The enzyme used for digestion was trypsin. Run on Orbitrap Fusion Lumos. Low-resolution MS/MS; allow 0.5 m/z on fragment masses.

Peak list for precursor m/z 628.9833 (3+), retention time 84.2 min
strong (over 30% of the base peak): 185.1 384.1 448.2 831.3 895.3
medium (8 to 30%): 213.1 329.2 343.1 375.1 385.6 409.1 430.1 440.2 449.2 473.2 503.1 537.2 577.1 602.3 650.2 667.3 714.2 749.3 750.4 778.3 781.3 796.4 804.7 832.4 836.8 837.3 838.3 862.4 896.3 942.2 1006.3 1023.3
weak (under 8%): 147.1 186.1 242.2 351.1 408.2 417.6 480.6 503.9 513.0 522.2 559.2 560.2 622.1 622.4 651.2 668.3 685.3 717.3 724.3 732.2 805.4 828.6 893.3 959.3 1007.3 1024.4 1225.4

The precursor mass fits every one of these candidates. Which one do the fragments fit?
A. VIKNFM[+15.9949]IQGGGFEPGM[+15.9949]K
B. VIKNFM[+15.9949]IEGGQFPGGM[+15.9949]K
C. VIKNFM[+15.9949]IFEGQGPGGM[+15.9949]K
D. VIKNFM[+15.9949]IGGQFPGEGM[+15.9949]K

Selected: A, VIKNFM[+15.9949]IQGGGFEPGM[+15.9949]K.

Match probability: 0.99
Identified fragments: 147.1 [y(1)], 185.1 [a(2)], 213.1 [b(2)], 351.1 [y(3)], 375.1 [b(6)²⁺], 430.1 [y(4)-H2O], 448.2 [y(4)], 449.2 [y(4) isotope], 503.1 [y(10)-H2O²⁺], 559.2 [y(5)-H2O], 577.1 [y(5)], 602.3 [b(5)], 724.3 [y(6)], 732.2 [b(6)-NH3], 749.3 [b(6)], 750.4 [b(6) isotope], 781.3 [y(7)], 796.4 [b(15)²⁺], 837.3 [y(15)²⁺], 862.4 [b(7)], 893.3 [y(16)²⁺], 895.3 [y(9)], 896.3 [y(9) isotope], 1023.3 [y(10)], 1024.4 [y(10) isotope]